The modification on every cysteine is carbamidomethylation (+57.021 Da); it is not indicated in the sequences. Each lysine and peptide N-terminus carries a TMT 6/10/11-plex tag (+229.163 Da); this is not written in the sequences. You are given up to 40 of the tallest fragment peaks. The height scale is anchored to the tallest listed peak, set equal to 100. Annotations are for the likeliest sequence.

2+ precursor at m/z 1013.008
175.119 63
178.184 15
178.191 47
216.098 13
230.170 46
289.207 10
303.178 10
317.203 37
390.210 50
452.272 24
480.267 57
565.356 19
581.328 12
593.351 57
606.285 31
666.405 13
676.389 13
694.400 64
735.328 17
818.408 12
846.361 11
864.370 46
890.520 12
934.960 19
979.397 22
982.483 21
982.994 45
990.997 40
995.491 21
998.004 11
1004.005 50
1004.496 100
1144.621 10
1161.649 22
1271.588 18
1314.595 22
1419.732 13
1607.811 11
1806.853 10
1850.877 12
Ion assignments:
175.119 y1 +R
303.178 y2 +Q
390.210 y3 +S
606.285 y5 +SE
735.328 y6 +E
864.370 y7 +E
979.397 y8 +D
317.203 b1 +S
480.267 b2 +Y
593.351 b3 +L
694.400 b4 +T
890.520 b6 +PV
1161.649 b8 +RD
581.328 b8^2+
1419.732 b10 +EE
818.408 b12^2+ +SE
846.361 y7-H2O
1314.595 y11-NH3
676.389 b4-H2O
1144.621 b8-NH3
289.207 a1
452.272 a2
565.356 a3
666.405 a4
1004.005 precursor-H2O^2+
1004.496 precursor-NH3^2+
216.098 internal-SQ
230.170 whole tag
Ranking: {"SYLTPVRDEESESQR": "99%"}
PTMs: only the fixed ones
Calculated mass: 2024.0014 Da
Bonds covered: 12 of 14
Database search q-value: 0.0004
From protein: Protein phosphatase 1 regulatory subunit 12A (PPP1R12A, O14974)
Residues: 668-682
Taxon: Homo sapiens

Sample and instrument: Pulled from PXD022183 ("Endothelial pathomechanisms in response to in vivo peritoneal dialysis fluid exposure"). Organism of origin: Homo sapiens. Digest: trypsin. MS/MS on Q Exactive, fragmentation by HCD.